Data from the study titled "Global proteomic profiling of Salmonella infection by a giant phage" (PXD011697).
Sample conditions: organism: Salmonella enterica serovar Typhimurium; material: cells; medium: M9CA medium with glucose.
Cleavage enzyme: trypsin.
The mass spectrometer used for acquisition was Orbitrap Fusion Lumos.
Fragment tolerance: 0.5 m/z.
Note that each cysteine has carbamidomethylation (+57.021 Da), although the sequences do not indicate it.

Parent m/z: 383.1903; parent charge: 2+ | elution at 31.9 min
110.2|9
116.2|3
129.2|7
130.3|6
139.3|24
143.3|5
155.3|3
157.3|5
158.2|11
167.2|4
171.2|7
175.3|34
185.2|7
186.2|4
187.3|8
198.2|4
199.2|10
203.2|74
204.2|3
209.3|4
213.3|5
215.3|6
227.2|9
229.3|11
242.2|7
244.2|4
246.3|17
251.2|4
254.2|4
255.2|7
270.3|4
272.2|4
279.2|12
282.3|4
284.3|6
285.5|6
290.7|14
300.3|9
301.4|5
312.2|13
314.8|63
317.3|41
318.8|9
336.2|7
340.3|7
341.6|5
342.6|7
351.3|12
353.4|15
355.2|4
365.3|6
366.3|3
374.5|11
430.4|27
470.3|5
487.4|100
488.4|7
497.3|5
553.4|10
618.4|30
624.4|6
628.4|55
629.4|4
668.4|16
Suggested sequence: M(ox)MGLAAR - strong
Calculated mass: 764.3673 Da | Explained intensity: 39% | Order taken from the database: none
Peak labels: 487.4 = y5 | 317.3 = y3 | 175.3 = y1 | 618.4 = y6 | 430.4 = y4 | 246.3 = y2 | 279.2 = b2 | 229.3 = y2-NH3 | 374.5 = precursor-H2O++ | 158.2 = y1-NH3 | 300.3 = y3-NH3 | 336.2 = b3 | 488.4 = y5 isotope | 157.3 = y1-H2O | 470.3 = y5-NH3 | 251.2 = a2